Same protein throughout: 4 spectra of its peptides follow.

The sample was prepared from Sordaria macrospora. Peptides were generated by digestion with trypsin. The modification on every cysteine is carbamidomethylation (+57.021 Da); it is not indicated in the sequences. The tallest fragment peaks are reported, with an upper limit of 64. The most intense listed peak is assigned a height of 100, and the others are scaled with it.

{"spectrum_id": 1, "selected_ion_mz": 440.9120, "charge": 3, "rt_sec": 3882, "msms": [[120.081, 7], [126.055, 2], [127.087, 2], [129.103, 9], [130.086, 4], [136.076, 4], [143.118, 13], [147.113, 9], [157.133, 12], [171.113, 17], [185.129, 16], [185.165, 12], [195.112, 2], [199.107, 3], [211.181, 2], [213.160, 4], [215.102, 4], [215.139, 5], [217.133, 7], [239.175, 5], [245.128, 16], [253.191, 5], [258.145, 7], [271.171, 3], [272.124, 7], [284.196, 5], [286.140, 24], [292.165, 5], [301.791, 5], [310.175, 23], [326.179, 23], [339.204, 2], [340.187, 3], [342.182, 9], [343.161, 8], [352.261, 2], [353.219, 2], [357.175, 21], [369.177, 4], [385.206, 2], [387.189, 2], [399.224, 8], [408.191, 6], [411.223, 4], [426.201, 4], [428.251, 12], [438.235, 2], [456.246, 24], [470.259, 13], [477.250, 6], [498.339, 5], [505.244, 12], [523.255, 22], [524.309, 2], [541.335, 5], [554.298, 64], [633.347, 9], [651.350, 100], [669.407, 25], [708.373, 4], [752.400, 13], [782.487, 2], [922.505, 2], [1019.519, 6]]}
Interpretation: IAVN(deam)GITPPFYK - high
What each peak is: 120.081 -> immonium F; 129.103 -> y1-H2O; 130.086 -> y1-NH3; 136.076 -> immonium Y; 143.118 -> internal AV-CO; 147.113 -> y1; 157.133 -> a2; 171.113 -> internal AV; 185.129 -> b2; 195.112 -> internal PP; 199.107 -> internal TP; 215.102 -> internal VN(deam); 215.139 -> internal IT; 217.133 -> internal PF-CO; 245.128 -> internal PF; 272.124 -> internal VN(deam)G; 284.196 -> b3; 286.140 -> internal AVN(deam); 292.165 -> y2-H2O; 310.175 -> y2; 326.179 -> y5(2+); 342.182 -> internal PPF; 343.161 -> internal AVN(deam)G; 385.206 -> internal VN(deam)GI; 387.189 -> internal N(deam)GIT; 399.224 -> b4; 408.191 -> internal PFY; 428.251 -> a5; 438.235 -> b5-H2O; 456.246 -> b5; 505.244 -> internal PPFY; 554.298 -> y4; 651.350 -> y5; 752.400 -> y6; 922.505 -> y8; 1019.519 -> y9-H2O

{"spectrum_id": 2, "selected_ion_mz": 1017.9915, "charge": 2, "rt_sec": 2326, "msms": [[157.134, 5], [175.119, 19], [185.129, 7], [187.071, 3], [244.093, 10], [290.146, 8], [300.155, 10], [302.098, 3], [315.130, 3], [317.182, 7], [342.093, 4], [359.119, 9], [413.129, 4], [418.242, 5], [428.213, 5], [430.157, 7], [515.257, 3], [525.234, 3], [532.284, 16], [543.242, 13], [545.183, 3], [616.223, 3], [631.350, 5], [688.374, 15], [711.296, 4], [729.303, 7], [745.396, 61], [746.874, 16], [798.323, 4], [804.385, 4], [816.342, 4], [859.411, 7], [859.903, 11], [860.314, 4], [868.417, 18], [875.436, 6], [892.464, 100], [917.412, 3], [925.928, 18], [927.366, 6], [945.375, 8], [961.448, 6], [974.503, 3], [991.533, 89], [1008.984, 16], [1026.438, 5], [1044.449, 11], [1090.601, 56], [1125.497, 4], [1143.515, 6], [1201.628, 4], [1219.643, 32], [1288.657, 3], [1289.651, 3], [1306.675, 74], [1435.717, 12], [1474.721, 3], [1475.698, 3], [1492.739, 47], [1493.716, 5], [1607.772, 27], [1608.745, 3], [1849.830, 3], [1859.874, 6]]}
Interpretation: LADQDGESEVVFGGVNKDR - high
What each peak is: 157.134 -> a2; 175.119 -> y1; 185.129 -> b2; 187.071 -> internal AD; 244.093 -> internal DQ; 290.146 -> y2; 300.155 -> b3; 302.098 -> internal DGE; 315.130 -> internal ADQ; 359.119 -> internal DQD; 418.242 -> y3; 428.213 -> b4; 430.157 -> internal ADQD; 515.257 -> y4-NH3; 525.234 -> b5-H2O; 532.284 -> y4; 543.242 -> b5; 631.350 -> y5; 688.374 -> y6; 711.296 -> b7-H2O; 729.303 -> b7; 745.396 -> y7; 746.874 -> y14(2+); 798.323 -> b8-H2O; 804.385 -> y15(2+); 816.342 -> b8; 859.411 -> y16-H2O(2+); 859.903 -> y16-NH3(2+); 868.417 -> y16(2+); 875.436 -> y8-NH3; 892.464 -> y8; 917.412 -> y17-NH3(2+); 925.928 -> y17(2+); 927.366 -> b9-H2O; 945.375 -> b9; 961.448 -> y18(2+); 974.503 -> y9-NH3; 991.533 -> y9; 1008.984 -> precursor-H2O(2+); 1026.438 -> b10-H2O; 1044.449 -> b10; 1090.601 -> y10; 1125.497 -> b11-H2O; 1143.515 -> b11; 1201.628 -> y11-H2O; 1219.643 -> y11; 1288.657 -> y12-H2O; 1289.651 -> y12-NH3; 1306.675 -> y12; 1435.717 -> y13; 1474.721 -> y14-H2O; 1492.739 -> y14; 1607.772 -> y15

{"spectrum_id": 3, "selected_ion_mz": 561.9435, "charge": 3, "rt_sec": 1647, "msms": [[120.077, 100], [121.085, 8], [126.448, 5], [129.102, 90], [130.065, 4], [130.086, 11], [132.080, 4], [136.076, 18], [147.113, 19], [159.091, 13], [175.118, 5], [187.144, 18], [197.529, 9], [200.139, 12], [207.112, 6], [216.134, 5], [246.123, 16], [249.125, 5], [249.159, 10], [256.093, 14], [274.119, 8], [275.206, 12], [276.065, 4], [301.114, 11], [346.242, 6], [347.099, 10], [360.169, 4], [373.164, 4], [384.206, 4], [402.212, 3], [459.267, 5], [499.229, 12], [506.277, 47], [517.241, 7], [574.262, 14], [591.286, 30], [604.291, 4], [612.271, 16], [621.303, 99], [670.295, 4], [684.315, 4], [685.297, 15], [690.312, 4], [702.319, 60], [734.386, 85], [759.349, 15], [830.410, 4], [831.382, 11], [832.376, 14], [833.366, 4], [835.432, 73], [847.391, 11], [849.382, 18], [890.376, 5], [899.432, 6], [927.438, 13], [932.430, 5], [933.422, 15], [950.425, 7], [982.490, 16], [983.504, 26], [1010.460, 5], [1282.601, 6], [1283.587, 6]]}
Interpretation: KSWN(deam)GQFTIDCAKK - high
What each peak is: 129.102 -> y1-H2O; 130.086 -> y1-NH3; 147.113 -> y1; 159.091 -> immonium W; 200.139 -> internal AK; 216.134 -> b2; 246.123 -> internal SW-CO; 249.125 -> internal FT; 274.119 -> internal SW; 275.206 -> y2; 276.065 -> internal DC; 301.114 -> internal N(deam)GQ; 346.242 -> y3; 347.099 -> internal DCA; 360.169 -> internal CAK; 384.206 -> b3-H2O; 402.212 -> b3; 499.229 -> b4-H2O; 506.277 -> y4; 517.241 -> b4; 574.262 -> b5; 621.303 -> y5; 684.315 -> b6-H2O; 685.297 -> b6-NH3; 702.319 -> b6; 734.386 -> y6; 831.382 -> b7-H2O; 832.376 -> b7-NH3; 835.432 -> y7; 849.382 -> b7; 932.430 -> b8-H2O; 933.422 -> b8-NH3; 950.425 -> b8; 982.490 -> y8; 1282.601 -> y11

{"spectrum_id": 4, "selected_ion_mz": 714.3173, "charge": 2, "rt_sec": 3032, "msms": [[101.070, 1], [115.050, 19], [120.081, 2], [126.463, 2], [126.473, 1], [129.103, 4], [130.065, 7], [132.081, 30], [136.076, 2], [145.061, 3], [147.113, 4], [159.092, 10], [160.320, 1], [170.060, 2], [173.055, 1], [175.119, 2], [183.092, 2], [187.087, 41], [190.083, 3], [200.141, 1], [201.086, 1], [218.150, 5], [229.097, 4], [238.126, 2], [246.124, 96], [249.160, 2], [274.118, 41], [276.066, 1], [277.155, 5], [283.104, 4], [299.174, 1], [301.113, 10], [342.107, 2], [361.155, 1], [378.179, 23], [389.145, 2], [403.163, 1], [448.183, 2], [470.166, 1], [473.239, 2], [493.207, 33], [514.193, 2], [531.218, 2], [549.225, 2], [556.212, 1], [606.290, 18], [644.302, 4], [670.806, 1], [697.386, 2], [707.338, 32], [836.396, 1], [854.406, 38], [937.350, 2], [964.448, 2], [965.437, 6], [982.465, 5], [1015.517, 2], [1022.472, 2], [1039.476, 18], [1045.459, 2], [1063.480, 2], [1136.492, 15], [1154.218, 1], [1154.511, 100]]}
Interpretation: SWN(deam)GQFTIDCAK - high
What each peak is: 101.070 -> immonium Q; 120.081 -> immonium F; 129.103 -> y1-H2O; 145.061 -> internal N(deam)G-CO; 147.113 -> y1; 159.092 -> immonium W; 173.055 -> internal N(deam)G; 200.141 -> y2-H2O; 218.150 -> y2; 246.124 -> a2; 274.118 -> b2; 276.066 -> internal DC; 301.113 -> internal N(deam)GQ; 378.179 -> y3; 389.145 -> b3; 448.183 -> internal N(deam)GQF; 493.207 -> y4; 556.212 -> b5-H2O; 606.290 -> y5; 670.806 -> y11(2+); 707.338 -> y6; 836.396 -> y7-H2O; 854.406 -> y7; 964.448 -> y8-H2O; 965.437 -> y8-NH3; 982.465 -> y8; 1154.511 -> y10

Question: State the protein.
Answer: Peptidase A1 domain-containing protein (SMACR_03712, A0A8S8ZYK3).

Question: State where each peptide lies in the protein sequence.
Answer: IAVNGITPPFYK (199-210), LADQDGESEVVFGGVNKDR (226-244), KSWNGQFTIDCAKK (308-321), SWNGQFTIDCAK (309-320).

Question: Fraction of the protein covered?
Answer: 11% of the sequence (45 out of 396 residues).